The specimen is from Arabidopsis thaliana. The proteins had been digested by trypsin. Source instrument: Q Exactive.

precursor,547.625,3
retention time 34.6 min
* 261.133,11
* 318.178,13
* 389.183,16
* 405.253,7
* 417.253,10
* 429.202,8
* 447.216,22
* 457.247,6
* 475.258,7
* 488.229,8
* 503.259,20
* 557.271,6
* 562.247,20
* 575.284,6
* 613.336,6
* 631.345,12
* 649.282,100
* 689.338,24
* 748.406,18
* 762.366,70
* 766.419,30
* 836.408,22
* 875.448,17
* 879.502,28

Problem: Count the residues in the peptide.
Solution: 14 residues long.

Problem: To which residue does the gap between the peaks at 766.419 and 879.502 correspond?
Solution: The residue matching the gap of 113.083 is leucine or isoleucine (L/I), residue mass 113.084.

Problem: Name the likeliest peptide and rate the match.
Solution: YKLPYTLLSDEGNK
Assignment confidence: almost certain, 99%

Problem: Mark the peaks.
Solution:
y3 318.178
y4 447.216
y5 562.247
y6 649.282
y7 762.366
y8 875.448
b3 405.253
b6 766.419
b7 879.502
b6-H2O 748.406
LPYT internal 475.258